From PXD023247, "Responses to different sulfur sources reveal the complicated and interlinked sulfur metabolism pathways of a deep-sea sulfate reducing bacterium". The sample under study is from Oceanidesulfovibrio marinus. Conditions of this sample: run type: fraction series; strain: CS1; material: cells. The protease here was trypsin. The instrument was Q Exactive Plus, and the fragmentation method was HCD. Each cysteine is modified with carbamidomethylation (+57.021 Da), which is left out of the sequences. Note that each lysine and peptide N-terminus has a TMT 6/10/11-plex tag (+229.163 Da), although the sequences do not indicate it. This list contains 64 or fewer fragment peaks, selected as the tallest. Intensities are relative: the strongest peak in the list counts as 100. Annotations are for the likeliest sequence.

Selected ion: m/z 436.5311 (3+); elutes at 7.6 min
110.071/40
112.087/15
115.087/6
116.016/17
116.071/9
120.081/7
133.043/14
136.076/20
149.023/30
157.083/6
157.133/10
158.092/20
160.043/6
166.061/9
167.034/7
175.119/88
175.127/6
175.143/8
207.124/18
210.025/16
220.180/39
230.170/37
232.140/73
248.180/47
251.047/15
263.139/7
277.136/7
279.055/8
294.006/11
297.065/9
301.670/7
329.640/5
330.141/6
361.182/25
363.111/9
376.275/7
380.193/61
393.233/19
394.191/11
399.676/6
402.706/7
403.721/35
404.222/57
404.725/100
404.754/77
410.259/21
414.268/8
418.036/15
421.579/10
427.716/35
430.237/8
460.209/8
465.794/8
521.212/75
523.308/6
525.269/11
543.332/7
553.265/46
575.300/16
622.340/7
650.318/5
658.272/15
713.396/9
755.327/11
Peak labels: 175.12 [y1], 361.18 [y3], 521.21 [y4], 658.27 [y5], 329.64 [y5(2+)], 755.33 [y6], 393.23 [b1], 553.27 [b2], 650.32 [b3], 394.19 [b4(2+)], 158.09 [y1-NH3], 525.27 [a2], 110.07 [imm. H], 112.09 [imm. R-NH3], 133.04 [imm. C(cam)], 136.08 [imm. Y], 230.17 [intact tag]
First choice: YCPHCGER (high, 99%)
Chemical formula: C51[13C]4H83N16[15N]O16S2; Precursor error: -2.7 ppm; Share of listed intensity explained: 34%; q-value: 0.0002